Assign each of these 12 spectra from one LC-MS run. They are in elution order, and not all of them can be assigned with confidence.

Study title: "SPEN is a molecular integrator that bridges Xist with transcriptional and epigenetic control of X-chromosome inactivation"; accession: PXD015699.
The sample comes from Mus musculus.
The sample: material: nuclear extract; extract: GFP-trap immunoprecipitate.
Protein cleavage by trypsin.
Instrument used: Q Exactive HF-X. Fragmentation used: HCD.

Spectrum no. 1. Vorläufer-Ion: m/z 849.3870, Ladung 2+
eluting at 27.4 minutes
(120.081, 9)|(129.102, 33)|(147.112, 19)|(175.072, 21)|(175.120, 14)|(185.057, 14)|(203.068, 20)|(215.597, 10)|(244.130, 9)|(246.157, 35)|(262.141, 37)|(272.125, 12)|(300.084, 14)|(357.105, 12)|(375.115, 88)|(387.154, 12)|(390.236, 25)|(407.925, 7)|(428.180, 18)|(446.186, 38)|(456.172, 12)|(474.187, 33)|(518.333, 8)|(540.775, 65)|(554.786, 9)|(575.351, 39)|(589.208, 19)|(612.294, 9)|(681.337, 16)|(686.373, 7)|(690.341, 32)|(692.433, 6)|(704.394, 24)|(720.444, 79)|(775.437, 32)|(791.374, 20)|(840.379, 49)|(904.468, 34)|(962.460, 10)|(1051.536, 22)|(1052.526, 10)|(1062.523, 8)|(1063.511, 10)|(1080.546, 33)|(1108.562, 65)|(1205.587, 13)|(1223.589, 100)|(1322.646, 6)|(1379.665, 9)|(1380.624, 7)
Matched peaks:
m/z 147.11: y1
m/z 262.14: y2
m/z 390.24: y3
m/z 518.33: y4
m/z 575.35: y5
m/z 704.39: y6
m/z 775.44: y7
m/z 904.47: y8
m/z 1051.54: y9
m/z 1108.56: y10
m/z 554.79: y10^2
m/z 1223.59: y11
m/z 612.29: y11^2
m/z 1322.65: y12
m/z 1379.67: y13
m/z 690.34: y13^2
m/z 791.37: y15^2
m/z 203.07: b2
m/z 375.12: b4
m/z 474.19: b5
m/z 589.21: b6
m/z 129.10: y1-H2O
m/z 244.13: y2-H2O
m/z 686.37: y6-H2O
m/z 1205.59: y11-H2O
m/z 681.34: y13-H2O^2
m/z 185.06: b2-H2O
m/z 300.08: b3-H2O
m/z 357.11: b4-H2O
m/z 456.17: b5-H2O
m/z 175.07: a2
m/z 446.19: a5
m/z 840.38: prec-NH3^2
m/z 272.13: int(DGV)
m/z 387.15: int(DGVD)
m/z 120.08: immonium F
Likeliest peptide: DSDGVDGFEAEGKKDK as its M+1 isotope
Conf.: very high, 99%

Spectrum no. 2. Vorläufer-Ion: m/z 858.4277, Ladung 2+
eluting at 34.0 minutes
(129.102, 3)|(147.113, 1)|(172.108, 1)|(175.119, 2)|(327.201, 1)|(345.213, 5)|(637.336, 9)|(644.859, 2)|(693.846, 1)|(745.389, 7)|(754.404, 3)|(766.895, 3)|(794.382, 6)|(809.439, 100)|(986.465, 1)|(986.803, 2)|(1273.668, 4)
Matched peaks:
m/z 147.11: y1
m/z 345.21: y3
m/z 693.85: y11^2
m/z 129.10: y1-H2O
m/z 327.20: y3-H2O
m/z 644.86: y11-H3PO4^2
m/z 1273.67: b11-H3PO4
m/z 637.34: b11-H3PO4^2
m/z 809.44: prec-H3PO4^2
Likeliest peptide: LSESQLSFRRS(ph)PTK
Conf.: low, 50%

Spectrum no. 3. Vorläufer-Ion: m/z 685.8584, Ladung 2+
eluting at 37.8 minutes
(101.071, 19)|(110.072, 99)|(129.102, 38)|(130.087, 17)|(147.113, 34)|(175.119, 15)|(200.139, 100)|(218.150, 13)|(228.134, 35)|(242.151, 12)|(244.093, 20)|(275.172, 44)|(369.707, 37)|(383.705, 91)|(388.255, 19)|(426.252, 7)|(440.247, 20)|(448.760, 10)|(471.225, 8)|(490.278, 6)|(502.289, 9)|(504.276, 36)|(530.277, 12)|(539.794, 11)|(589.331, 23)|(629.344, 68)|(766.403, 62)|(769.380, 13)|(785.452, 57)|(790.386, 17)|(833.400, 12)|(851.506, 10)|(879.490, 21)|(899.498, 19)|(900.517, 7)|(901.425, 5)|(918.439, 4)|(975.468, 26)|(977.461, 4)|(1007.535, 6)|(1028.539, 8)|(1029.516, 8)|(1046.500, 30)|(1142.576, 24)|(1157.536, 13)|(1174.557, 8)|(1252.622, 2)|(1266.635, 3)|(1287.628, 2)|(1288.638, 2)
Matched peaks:
m/z 147.11: y1
m/z 589.33: y5
m/z 785.45: y7
m/z 899.50: y8
m/z 1028.54: y9
m/z 1142.58: y10
m/z 228.13: b2
m/z 471.23: b4
m/z 129.10: y1-H2O
m/z 130.09: y1-NH3
m/z 200.14: a2
m/z 101.07: immonium Q
Likeliest peptide: NINENPVSQNLK as its M+1 isotope
Conf.: very high, 99%

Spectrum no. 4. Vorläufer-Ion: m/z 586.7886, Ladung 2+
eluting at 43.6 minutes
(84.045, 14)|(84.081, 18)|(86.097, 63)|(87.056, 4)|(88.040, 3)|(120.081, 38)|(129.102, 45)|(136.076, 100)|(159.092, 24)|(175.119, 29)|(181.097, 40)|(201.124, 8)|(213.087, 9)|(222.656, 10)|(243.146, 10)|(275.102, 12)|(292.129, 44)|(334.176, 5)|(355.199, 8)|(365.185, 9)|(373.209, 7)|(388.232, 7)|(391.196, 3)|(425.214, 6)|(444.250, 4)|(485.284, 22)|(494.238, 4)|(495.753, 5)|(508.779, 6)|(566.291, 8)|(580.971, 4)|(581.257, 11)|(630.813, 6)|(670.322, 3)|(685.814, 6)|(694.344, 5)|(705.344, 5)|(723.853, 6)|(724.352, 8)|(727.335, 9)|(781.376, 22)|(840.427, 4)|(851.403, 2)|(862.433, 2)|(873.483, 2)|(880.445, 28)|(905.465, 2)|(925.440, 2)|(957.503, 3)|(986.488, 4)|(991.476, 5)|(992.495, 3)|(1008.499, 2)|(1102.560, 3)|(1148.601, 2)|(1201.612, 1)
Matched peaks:
m/z 365.19: y3
m/z 581.26: y5
m/z 694.34: y6
m/z 781.38: y7
m/z 880.45: y8
m/z 1008.50: y9
m/z 292.13: b2
m/z 391.20: b3
m/z 129.10: y1-H2O
m/z 862.43: y8-H2O
m/z 991.48: y9-NH3
m/z 495.75: y9-H2O^2
m/z 275.10: b2-NH3
m/z 201.12: int(SL)
m/z 84.05: immonium E-H2O
m/z 84.08: immonium K-NH3
m/z 86.10: immonium L/I
m/z 136.08: immonium Y
Likeliest peptide: YQVSLSESMK as its M+1 isotope
Conf.: very high, 99%

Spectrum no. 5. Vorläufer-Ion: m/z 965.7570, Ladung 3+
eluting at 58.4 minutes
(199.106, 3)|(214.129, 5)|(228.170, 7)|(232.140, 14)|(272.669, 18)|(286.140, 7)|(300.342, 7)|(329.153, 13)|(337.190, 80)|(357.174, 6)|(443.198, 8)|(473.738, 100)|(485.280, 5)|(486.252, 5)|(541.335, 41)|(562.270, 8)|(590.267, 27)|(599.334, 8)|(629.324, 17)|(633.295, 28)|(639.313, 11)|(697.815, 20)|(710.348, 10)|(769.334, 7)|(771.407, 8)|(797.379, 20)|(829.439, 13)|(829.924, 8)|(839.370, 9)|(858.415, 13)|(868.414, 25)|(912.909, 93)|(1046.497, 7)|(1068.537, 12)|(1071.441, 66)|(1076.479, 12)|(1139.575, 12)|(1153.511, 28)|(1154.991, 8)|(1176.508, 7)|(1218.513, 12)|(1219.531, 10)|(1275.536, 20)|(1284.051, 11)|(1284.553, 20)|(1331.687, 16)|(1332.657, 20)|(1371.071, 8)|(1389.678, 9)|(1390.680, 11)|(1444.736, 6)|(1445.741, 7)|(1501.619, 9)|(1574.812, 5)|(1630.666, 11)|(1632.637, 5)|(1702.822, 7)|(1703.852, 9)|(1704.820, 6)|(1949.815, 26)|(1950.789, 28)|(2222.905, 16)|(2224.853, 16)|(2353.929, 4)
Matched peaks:
m/z 232.14: y2
m/z 272.67: y5^2
m/z 337.19: y6^2
m/z 473.74: y9^2
m/z 633.30: y12^2
m/z 697.82: y13^2
m/z 839.37: y16^2
m/z 912.91: y17^2
m/z 1153.51: y22^2
m/z 1284.05: y24^2
m/z 214.13: b2
m/z 329.15: b3
m/z 443.20: b4
m/z 590.27: b5
m/z 1071.44: b10
m/z 1218.51: b11
m/z 1275.54: b12
m/z 1501.62: b14
m/z 1630.67: b15
m/z 1949.82: b18
m/z 2222.91: b21
m/z 858.42: y8-NH3
m/z 562.27: a5
m/z 1284.55: y24^2 iso1
Likeliest peptide: GRDNFPGPDDFGPEEGFDASDEAAR(me)GR
Conf.: moderate, 80%

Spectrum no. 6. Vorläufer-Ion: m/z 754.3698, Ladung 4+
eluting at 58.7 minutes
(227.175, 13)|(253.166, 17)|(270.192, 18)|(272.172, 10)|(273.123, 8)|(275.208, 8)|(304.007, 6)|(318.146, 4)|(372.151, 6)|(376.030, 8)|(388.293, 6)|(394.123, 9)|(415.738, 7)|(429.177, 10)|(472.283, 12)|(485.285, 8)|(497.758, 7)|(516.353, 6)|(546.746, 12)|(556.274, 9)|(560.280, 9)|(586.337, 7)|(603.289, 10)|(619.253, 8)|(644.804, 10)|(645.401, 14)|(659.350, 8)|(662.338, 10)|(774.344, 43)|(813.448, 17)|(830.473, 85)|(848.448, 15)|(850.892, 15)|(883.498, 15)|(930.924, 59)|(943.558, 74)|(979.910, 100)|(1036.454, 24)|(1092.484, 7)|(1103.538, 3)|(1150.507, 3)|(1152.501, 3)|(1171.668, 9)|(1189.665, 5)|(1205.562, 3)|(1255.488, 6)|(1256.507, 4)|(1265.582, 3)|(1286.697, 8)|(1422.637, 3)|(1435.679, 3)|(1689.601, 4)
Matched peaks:
m/z 275.21: y2
m/z 388.29: y3
m/z 516.35: y4
m/z 830.47: y7
m/z 415.74: y7^2
m/z 943.56: y8
m/z 472.28: y8^2
m/z 1171.67: y10
m/z 586.34: y10^2
m/z 1286.70: y11
m/z 270.19: b2
m/z 1092.48: b9
m/z 546.75: b9^2
m/z 1205.56: b10
m/z 603.29: b10^2
m/z 979.91: b17^2
m/z 1036.45: b18^2
m/z 813.45: y7-NH3
m/z 253.17: b2-NH3
m/z 497.76: b9-H3PO4^2
m/z 644.80: b11-H2O^2
m/z 662.34: b12-H3PO4^2
m/z 774.34: b14-H2O^2
m/z 930.92: b17-H3PO4^2
m/z 227.18: int(IL)
m/z 394.12: int(YDD)
Likeliest peptide: LRPSRS(ph)AEDLTDGSYDDILNAEQLKK
Conf.: low, 50%
Competing matches: LRPS(ph)RSAEDLTDGSYDDILNAEQLKK - low, 50%
The doubt is over which residue is modified.

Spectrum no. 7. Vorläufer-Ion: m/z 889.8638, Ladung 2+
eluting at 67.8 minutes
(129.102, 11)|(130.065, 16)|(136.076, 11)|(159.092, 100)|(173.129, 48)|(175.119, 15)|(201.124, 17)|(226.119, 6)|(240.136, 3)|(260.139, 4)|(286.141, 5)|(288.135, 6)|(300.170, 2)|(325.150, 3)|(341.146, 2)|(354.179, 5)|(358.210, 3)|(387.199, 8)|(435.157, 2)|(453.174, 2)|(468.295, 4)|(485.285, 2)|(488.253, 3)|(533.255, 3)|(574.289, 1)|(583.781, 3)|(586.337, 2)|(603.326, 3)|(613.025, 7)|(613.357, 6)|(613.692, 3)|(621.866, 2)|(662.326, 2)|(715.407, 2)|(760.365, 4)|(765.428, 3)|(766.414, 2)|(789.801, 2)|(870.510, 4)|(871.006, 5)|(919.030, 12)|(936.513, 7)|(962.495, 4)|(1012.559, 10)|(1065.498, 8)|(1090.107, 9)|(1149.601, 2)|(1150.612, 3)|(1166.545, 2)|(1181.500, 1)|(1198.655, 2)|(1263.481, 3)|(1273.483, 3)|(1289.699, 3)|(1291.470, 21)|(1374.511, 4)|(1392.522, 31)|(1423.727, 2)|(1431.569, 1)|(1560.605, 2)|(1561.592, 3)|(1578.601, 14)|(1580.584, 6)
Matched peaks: nothing assigned
Likeliest peptide: unidentified

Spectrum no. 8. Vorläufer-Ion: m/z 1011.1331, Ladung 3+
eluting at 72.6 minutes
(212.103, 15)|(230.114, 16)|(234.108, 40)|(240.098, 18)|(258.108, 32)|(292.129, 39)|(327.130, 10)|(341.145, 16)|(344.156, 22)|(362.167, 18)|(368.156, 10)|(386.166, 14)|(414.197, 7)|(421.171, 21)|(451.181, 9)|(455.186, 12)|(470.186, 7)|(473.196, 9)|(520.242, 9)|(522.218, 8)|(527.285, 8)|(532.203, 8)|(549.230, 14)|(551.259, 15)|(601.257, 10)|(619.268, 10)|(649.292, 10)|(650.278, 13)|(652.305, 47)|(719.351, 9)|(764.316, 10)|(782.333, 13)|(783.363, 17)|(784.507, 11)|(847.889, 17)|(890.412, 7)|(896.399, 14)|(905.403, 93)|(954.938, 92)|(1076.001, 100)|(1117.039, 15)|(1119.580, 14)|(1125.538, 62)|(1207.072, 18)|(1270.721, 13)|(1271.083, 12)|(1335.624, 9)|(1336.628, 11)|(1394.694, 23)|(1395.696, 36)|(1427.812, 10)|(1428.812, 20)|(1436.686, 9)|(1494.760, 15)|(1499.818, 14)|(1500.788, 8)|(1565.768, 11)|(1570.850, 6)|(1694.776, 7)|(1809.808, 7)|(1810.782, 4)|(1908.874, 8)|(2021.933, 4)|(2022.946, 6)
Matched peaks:
m/z 234.11: y3
m/z 362.17: y4
m/z 619.27: y6
m/z 782.33: y7
m/z 414.20: b4
m/z 551.26: b5
m/z 652.31: b6
m/z 1119.58: b10
m/z 1436.69: b13
m/z 783.36: b14^2
m/z 1694.78: b15
m/z 847.89: b15^2
m/z 1809.81: b16
m/z 905.40: b16^2
m/z 1908.87: b17
m/z 954.94: b17^2
m/z 2021.93: b18
m/z 1076.00: b19^2
m/z 1125.54: b20^2
m/z 1207.07: b21^2
m/z 1271.08: b22^2
m/z 1335.62: b23^2
m/z 344.16: y4-H2O
m/z 473.20: y5-H2O
m/z 601.26: y6-H2O
m/z 764.32: y7-H2O
m/z 896.40: b16-H2O^2
m/z 212.10: int(QT-H2O)
m/z 230.11: int(QT)
m/z 240.10: int(QE-H2O)
m/z 258.11: int(QE)
m/z 292.13: int(YQ)
m/z 368.16: int(QEQ-H2O)
m/z 386.17: int(QEQ)
m/z 421.17: int(YQE)
m/z 520.24: int(EVYQ)
m/z 549.23: int(YQEQ)
m/z 2022.95: b18 iso1
Likeliest peptide: IADNHTPKELGMEEEDVIEVYQEQTGG
Conf.: very high, 99%

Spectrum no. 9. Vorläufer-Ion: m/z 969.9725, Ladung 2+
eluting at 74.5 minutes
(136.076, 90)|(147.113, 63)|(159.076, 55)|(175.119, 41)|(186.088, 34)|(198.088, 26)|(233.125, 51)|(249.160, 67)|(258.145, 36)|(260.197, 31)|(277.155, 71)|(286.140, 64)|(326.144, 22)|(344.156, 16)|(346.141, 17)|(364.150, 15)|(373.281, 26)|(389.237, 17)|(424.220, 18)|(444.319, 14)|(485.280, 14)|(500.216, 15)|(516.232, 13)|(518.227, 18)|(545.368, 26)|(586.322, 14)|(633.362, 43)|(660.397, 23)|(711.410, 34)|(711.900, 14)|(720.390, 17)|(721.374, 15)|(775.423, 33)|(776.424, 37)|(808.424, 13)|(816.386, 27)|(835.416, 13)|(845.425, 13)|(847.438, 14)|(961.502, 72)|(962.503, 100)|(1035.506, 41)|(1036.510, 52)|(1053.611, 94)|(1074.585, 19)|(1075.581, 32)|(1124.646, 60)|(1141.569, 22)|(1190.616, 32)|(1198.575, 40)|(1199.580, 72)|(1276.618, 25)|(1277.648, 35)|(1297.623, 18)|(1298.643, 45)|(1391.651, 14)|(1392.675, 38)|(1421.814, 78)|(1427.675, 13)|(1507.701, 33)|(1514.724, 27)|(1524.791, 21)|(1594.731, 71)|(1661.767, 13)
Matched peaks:
m/z 147.11: y1
m/z 389.24: y3
m/z 633.36: y5
m/z 720.39: y6
m/z 1035.51: y9
m/z 1198.58: y10
m/z 1297.62: y11
m/z 277.16: b2
m/z 424.22: b3
m/z 1661.77: b14
m/z 258.15: y2-H2O
m/z 249.16: a2
m/z 346.14: int(FSE-H2O)
m/z 364.15: int(FSE)
m/z 136.08: immonium Y
m/z 1036.51: y9 iso1
m/z 1199.58: y10 iso1
Likeliest peptide: LYFSEVYSNNSPFIEK as its M+2 isotope
Conf.: very high, 99%

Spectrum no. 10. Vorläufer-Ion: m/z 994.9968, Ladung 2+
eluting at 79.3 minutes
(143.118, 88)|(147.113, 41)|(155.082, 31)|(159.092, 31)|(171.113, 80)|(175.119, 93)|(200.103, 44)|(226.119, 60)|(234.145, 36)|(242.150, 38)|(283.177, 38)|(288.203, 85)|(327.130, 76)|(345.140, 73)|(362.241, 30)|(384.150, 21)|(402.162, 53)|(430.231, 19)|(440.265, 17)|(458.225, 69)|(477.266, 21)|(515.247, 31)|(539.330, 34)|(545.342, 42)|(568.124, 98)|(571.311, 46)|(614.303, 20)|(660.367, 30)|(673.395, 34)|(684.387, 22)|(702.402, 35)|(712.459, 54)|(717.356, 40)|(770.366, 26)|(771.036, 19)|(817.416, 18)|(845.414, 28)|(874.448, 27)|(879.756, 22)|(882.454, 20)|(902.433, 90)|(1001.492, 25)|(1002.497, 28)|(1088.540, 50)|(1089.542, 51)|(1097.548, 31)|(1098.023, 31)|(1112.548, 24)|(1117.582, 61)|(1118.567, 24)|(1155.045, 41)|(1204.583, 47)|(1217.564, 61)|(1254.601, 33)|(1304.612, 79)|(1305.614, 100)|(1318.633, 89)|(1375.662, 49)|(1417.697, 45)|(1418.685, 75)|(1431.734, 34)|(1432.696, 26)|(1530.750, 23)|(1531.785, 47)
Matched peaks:
m/z 175.12: y1
m/z 288.20: y2
m/z 717.36: y6
m/z 845.41: y7
m/z 902.43: y8
m/z 1001.49: y9
m/z 1088.54: y10
m/z 1217.56: y11
m/z 1304.61: y12
m/z 1417.70: y13
m/z 1530.75: y14
m/z 345.14: b4
m/z 458.23: b5
m/z 571.31: b6
m/z 684.39: b7
m/z 327.13: b4-H2O
m/z 882.45: b9-H2O
m/z 1254.60: b13-NH3
m/z 430.23: a5
m/z 1002.50: y9 iso1
m/z 1089.54: y10 iso1
m/z 1305.61: y12 iso1
Likeliest peptide: DASAILLSESVGQAQDDIR as its M+1 isotope
Conf.: high, 90%

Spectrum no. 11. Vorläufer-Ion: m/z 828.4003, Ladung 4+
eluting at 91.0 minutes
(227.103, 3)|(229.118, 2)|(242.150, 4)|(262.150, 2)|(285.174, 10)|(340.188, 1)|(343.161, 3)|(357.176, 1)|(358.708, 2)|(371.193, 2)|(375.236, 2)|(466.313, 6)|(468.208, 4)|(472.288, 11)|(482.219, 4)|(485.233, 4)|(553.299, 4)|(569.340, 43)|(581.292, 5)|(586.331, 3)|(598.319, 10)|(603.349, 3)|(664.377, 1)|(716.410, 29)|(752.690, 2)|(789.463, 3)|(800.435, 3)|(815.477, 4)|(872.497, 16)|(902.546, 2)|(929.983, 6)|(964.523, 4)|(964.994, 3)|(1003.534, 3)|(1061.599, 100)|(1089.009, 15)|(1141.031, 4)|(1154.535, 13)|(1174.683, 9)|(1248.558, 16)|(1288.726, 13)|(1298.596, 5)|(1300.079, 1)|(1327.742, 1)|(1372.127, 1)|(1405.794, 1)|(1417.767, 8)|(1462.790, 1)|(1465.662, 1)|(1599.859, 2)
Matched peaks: nothing assigned
Likeliest peptide: no peptide assigned

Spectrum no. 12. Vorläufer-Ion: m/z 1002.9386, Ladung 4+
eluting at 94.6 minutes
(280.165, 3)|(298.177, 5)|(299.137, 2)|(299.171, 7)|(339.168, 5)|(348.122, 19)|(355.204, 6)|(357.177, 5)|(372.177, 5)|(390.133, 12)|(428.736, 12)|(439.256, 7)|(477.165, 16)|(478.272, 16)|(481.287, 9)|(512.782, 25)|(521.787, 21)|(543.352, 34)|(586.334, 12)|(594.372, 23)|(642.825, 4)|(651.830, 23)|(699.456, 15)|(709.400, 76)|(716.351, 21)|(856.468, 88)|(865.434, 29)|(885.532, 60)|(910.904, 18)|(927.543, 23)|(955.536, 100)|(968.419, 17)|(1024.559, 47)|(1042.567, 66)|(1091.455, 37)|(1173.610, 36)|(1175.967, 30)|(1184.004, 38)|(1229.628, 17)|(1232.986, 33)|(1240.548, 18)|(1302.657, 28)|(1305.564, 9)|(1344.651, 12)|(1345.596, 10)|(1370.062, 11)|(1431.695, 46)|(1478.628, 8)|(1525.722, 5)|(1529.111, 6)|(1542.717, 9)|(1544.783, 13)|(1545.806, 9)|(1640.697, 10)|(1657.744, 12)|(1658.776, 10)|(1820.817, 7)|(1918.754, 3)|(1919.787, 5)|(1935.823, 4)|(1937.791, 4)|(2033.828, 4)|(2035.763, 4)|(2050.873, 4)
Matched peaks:
m/z 543.35: y5
m/z 699.46: y6
m/z 885.53: y7
m/z 1229.63: y10
m/z 1344.65: y11
m/z 1640.70: y13
m/z 2033.83: y16
m/z 1175.97: y19^2
m/z 1232.99: y20^2
m/z 481.29: b4
m/z 594.37: b5
m/z 709.40: b6
m/z 355.20: b6^2
m/z 856.47: b7
m/z 428.74: b7^2
m/z 955.54: b8
m/z 478.27: b8^2
m/z 1042.57: b9
m/z 521.79: b9^2
m/z 1173.61: b10
m/z 1302.66: b11
m/z 651.83: b11^2
m/z 1431.70: b12
m/z 716.35: b12^2
m/z 1544.78: b13
m/z 865.43: b15^2
m/z 1542.72: y13-H3PO4
m/z 1657.74: y14-H3PO4
m/z 1820.82: y15-H3PO4
m/z 910.90: y15-H3PO4^2
m/z 1935.82: y16-H3PO4
m/z 968.42: y16-H3PO4^2
m/z 2050.87: y17-H3PO4
m/z 1091.46: y18-H3PO4^2
m/z 1184.00: y20-H3PO4^2
m/z 1240.55: y21-H3PO4^2
m/z 1478.63: y25-H3PO4^2
m/z 1024.56: b9-H2O
m/z 512.78: b9-H2O^2
m/z 642.83: b11-H2O^2
m/z 927.54: a8
m/z 280.17: int(PTV-H2O)
m/z 298.18: int(PTV)
m/z 299.17: int(LNA)
m/z 339.17: int(ELN-H2O)
m/z 348.12: int(SME)
m/z 357.18: int(ELN)
m/z 372.18: int(EEL)
m/z 390.13: int(MEE)
m/z 439.26: int(PLLD)
m/z 477.17: int(SMEE)
Likeliest peptide: NRPLLDFVSMEELNAMDDYDS(ph)EDDNDWRPTVVK
Conf.: very high, 98%